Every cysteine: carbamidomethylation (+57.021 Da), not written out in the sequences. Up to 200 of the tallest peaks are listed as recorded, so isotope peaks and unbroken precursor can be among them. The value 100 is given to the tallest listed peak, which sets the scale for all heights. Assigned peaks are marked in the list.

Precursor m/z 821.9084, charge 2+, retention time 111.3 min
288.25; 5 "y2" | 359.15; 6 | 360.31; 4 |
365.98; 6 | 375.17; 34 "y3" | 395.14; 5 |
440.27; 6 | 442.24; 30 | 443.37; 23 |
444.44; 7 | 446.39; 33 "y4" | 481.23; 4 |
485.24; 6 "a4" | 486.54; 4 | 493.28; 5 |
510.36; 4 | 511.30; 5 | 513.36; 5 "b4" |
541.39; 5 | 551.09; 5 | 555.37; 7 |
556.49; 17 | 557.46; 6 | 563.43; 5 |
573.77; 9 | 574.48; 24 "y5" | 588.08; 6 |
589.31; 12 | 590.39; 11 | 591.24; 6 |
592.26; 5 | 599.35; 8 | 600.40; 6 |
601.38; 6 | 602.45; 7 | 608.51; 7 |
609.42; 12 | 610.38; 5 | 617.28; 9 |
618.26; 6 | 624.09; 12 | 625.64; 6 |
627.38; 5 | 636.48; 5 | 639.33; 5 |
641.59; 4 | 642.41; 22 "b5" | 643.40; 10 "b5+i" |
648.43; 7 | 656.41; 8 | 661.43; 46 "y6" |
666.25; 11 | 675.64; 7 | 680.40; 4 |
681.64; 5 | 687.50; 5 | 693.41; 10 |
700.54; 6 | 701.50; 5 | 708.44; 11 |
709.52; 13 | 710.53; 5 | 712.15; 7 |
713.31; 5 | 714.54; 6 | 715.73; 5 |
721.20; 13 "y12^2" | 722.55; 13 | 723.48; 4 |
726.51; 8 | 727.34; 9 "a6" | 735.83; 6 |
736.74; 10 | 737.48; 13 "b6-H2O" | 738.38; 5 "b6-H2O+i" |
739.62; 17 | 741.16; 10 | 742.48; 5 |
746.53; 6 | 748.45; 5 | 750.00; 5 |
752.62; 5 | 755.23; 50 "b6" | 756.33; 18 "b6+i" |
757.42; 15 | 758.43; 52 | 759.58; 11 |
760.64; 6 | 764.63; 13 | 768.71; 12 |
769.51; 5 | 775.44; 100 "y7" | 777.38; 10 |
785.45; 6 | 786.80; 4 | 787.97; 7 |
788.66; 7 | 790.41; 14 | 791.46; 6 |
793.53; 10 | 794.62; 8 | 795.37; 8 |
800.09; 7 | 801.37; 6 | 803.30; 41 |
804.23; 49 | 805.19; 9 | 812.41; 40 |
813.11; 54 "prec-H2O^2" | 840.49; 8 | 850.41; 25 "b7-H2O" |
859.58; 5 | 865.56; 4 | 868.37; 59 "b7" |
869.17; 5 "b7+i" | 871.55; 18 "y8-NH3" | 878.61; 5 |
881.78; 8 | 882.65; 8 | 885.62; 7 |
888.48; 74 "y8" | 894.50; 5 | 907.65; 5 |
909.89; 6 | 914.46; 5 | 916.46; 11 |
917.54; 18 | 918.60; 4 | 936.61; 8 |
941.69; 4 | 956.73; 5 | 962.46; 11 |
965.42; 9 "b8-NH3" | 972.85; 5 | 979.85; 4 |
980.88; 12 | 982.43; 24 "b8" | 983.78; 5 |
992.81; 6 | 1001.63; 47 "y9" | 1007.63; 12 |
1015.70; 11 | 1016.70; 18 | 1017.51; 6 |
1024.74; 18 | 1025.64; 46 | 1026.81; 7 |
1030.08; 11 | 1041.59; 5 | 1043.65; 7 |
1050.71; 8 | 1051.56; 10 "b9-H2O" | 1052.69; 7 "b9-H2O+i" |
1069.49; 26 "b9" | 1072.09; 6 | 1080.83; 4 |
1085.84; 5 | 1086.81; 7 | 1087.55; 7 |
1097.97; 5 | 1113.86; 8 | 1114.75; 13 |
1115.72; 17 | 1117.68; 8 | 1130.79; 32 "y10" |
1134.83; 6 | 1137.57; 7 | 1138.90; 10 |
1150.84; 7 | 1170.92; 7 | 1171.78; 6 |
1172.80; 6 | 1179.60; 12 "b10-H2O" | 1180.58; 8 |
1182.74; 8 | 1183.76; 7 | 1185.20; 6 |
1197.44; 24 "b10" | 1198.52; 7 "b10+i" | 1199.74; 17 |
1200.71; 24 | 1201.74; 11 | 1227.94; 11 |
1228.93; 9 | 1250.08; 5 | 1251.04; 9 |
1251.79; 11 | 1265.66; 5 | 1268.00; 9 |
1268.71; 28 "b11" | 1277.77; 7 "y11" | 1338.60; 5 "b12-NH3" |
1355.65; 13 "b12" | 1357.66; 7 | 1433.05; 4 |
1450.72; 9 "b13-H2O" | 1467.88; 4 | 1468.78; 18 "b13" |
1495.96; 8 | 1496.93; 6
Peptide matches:
  SDYFELLNSQASIR, 99%
PTMs: none
Molecular formula: C72H111N19O25
Bonds covered: 12 of 13
Organism: Bacillus subtilis
Neutral mass: 1641.802 Da
Stretches of unproven order: S1-D2

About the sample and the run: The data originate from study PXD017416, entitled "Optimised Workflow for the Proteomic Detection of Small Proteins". Origin (species): Bacillus subtilis subsp. subtilis str. 168. Recorded for this sample: strain: 168 trp+; material: cells; extract: trypsin digest; method: LTQ Orbitrap Elite, CID. The sample was digested using trypsin. The spectra were recorded with CID fragmentation. MS2 resolution: low (0.5 m/z tolerance).